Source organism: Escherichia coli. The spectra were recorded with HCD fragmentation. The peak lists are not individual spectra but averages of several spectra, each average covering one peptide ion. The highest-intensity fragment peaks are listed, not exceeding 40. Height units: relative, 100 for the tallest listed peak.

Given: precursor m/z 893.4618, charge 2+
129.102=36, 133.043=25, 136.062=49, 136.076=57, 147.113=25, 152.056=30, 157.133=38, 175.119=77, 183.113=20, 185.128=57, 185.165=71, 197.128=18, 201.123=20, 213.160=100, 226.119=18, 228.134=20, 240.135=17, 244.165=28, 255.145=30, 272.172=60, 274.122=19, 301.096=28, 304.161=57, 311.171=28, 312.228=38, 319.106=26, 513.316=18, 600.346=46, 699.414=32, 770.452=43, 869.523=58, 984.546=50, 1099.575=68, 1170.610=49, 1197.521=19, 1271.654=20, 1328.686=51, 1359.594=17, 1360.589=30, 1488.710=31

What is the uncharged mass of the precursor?
First m/z − 1.00728, then × 2: 1784.909 Da.

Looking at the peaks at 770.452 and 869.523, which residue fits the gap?
The spacing of 99.071 matches valine (V), whose residue mass is 99.068.

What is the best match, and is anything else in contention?
LAIC(cam)GTAN(deam)DVAVSGAIPR
Assignment confidence: very strong, 99%

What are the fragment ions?
immonium C(cam) at 133.043; a2 at 157.133; y1 at 175.119; b2 at 185.128; y2-17 at 255.145; y2 at 272.172; int IC(cam) at 274.122; int C(cam)GT-18 at 301.096; int C(cam)GT at 319.106; y5 at 513.316; y6 at 600.346; y7 at 699.414; y8 at 770.452; y9 at 869.523; y10 at 984.546; y11 at 1099.575; y12 at 1170.610; y13 at 1271.654; y14 at 1328.686; y15 at 1488.710

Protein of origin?
Carbamoyl dehydratase HypE (hypE, P24193), residues 75 to 92.

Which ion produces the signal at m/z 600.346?
The signal at m/z 600.346 is annotated y6: the last 6 residues (SGAIPR), charge 1+.

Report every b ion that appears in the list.
b2.

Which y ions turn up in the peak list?
y1, y2, y5, y6, y7, y8, y9, y10, y11, y12, y13, y14 and y15.